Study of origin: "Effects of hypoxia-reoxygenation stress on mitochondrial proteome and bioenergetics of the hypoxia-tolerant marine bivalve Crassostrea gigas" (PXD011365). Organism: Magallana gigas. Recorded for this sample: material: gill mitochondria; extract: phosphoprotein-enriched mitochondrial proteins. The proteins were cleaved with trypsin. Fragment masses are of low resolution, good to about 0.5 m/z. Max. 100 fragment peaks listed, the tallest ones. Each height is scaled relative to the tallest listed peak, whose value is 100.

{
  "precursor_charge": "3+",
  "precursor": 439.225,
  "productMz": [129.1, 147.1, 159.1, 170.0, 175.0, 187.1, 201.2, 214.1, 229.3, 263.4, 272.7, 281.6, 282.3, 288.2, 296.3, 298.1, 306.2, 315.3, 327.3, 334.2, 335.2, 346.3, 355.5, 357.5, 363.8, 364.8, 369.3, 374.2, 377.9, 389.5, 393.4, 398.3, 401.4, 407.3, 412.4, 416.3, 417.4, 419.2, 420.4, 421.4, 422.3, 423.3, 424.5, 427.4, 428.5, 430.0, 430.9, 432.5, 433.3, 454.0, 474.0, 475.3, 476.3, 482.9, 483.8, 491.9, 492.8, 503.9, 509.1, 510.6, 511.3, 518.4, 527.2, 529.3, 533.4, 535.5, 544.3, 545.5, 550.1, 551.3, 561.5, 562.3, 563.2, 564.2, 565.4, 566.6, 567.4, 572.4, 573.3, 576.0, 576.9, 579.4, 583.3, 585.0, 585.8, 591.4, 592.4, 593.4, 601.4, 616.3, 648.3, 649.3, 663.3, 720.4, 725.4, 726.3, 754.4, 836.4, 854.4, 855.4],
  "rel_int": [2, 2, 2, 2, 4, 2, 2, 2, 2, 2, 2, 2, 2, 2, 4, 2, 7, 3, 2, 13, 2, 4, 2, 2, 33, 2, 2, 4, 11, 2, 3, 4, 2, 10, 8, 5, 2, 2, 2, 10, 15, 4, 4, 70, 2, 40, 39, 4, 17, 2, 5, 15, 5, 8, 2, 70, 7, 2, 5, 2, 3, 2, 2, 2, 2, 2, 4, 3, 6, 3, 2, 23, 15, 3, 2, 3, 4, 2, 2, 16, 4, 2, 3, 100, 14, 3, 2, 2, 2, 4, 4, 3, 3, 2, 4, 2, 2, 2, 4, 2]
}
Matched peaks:
* 374.2 = y3 +NIK
* 475.3 = y4 +T
* 562.3 = y5 +S
* 725.4 = y6 +Y
* 854.4 = y7 +E
* 427.4 = y7 2+
* 491.9 = y8 2+ +K
* 585.0 = y9 2+ +W
* 334.2 = b2 +FW
* 591.4 = b4 +KE
* 754.4 = b5 +Y
* 377.9 = b5 2+
* 421.4 = b6 2+ +S
* 482.9 = y8-H2O 2+
* 573.3 = b4-H2O
* 306.2 = a2
* 433.3 = precursor-H2O 3+
* 476.3 = y4 iso1
* 726.3 = y6 iso1
* 855.4 = y7 iso1
Peptide candidates:
* FWKEYSTNIK: probable, 90%
Chemical formula: C63H90N14O17; Monoisotopic mass: 1314.6608 Da; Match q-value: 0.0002; Measured neutral mass: 1314.653 Da